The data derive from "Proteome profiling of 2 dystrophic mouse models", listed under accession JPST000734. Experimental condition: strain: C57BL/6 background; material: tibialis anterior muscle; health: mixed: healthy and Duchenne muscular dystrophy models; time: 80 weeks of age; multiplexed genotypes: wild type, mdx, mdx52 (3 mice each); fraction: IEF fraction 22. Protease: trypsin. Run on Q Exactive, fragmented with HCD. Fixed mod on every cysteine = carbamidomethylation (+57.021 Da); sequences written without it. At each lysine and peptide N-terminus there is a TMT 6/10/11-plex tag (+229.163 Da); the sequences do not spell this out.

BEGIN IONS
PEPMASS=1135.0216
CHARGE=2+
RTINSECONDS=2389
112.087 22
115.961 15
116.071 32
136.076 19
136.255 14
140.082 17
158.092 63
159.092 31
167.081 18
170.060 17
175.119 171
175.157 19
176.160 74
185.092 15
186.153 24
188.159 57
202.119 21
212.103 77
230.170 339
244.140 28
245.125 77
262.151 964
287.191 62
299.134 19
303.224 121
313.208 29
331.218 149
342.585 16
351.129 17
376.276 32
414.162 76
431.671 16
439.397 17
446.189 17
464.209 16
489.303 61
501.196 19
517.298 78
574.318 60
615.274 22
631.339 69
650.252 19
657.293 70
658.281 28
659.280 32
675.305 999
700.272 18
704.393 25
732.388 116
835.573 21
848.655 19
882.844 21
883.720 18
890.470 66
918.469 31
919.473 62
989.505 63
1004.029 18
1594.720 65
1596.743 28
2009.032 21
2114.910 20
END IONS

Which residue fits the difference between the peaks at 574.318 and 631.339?
The peaks are 57.021 apart, matching glycine (G) with residue mass 57.021.

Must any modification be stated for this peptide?
No modifications to list.

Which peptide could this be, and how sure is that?
- TWGGTWAQTSSSDPNSDSR (prob. 99%)

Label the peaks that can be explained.
immonium R-NH3 112.087
y(1)-NH3 158.092
immonium W 159.092
y(1) 175.119
PN internal 212.103
tag ion 230.170
y(2)-H2O 244.140
y(2)-NH3 245.125
y(2) 262.151
PNS internal 299.134
a(1) 303.224
b(1) 331.218
SDPN internal 414.162
y(4) 464.209
a(2) 489.303
PNSDS internal 501.196
b(2) 517.298
b(3) 574.318
b(4) 631.339
y(6)-H2O 657.293
y(6)-NH3 658.281
y(6) 675.305
a(5) 704.393
b(5) 732.388
a(6) 890.470
b(6) 918.469
b(7) 989.505
b(13) 1594.720

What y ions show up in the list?
y1, y2, y4 and y6.